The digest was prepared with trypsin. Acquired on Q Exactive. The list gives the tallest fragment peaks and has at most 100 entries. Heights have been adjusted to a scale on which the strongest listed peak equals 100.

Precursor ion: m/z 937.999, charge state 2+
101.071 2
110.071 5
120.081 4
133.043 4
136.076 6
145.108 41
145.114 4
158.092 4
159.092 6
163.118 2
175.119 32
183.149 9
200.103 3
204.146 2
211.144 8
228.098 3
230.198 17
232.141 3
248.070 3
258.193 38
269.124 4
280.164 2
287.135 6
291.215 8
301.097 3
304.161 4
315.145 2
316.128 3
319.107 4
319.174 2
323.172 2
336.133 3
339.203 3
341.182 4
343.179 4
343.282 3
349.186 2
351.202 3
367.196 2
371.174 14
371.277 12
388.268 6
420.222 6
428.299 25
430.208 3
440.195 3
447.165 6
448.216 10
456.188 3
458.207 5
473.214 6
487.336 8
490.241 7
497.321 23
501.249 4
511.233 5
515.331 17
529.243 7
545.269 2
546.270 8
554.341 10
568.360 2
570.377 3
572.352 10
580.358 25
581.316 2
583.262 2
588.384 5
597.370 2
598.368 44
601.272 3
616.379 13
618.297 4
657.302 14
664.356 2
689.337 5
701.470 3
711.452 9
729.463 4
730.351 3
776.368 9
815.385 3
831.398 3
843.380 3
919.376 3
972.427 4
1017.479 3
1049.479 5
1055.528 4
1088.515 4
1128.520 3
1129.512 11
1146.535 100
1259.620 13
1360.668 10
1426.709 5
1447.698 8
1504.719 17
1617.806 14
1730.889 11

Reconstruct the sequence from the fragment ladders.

The precursor, m/z 937.999 with charge state 2+, has neutral mass 1873.983 Da.

y ladder as read from the C-terminus, with water plus a proton (19.018) as the base:
y1 175.119: +156.101 = R
y2 304.161: +129.042 = E
y3 490.241: +186.080 = W
y4 618.297: +128.056 = Q
y5 689.337: +71.040 = A
y6 776.368: +87.031 = S
y8 1049.479: +273.111 = maybe C(+57.02) + L/I, or S + W; order not shown
y9 1146.535: +97.056 = P
y10 1259.620: +113.085 = L/I
y11 1360.668: +101.048 = T
y12 1447.698: +87.030 = S
y13 1504.719: +57.021 = G
y14 1617.806: +113.087 = L/I
Last y ion to whole peptide (MH+): 257.18 = L/I with the terminal +144.10

The b series is read from the N-terminus and starts from a proton (1.007):
b1 258.193: +257.186 = L/I with the terminal +144.10
b2 371.277: +113.084 = L/I
b3 428.299: +57.022 = G
b4 515.331: +87.032 = S
b5 616.379: +101.048 = T
b6 729.463: +113.084 = L/I

Sequence with mass gaps: [iTRAQ4plex]-LLGSTLP{273.111}SAQWER. Each L may be isoleucine.

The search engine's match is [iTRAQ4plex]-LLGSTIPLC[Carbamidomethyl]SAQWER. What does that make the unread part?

273.111 Da is LC[Carbamidomethyl], whose residues add up to 273.115.
Its calculated mass is 1873.984 Da, and the precursor gives 1873.983.

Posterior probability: 99%
Assigned peaks:
101.071  immonium Q
133.043  immonium C(cam)
145.108  intact tag
158.092  y1-NH3
159.092  immonium W
175.119  y1
183.149  int IP-CO
200.103  int AQ
211.144  int IP
230.198  a1
248.070  int C[Carbamidomethyl]S
258.193  b1
287.135  y2-NH3
301.097  int C[Carbamidomethyl]SA-H2O
304.161  y2
315.145  int QW
316.128  int WE
319.107  int C[Carbamidomethyl]SA
343.282  a2
371.174  int PLC[Carbamidomethyl]
371.277  b2
428.299  b3
447.165  int C[Carbamidomethyl]SAQ
458.207  int PLC[Carbamidomethyl]S
473.214  y3-NH3
487.336  a4
490.241  y3
497.321  b4-H2O
515.331  b4
529.243  int PLC[Carbamidomethyl]SA
588.384  a5
598.368  b5-H2O
601.272  y4-NH3
616.379  b5
618.297  y4
657.302  int PLC[Carbamidomethyl]SAQ
689.337  y5
701.470  a6
711.452  b6-H2O
729.463  b6
776.368  y6
919.376  y7-NH3
1049.479  y8
1128.520  y9-H2O
1129.512  y9-NH3
1146.535  y9
1259.620  y10
1360.668  y11
1447.698  y12
1504.719  y13
1617.806  y14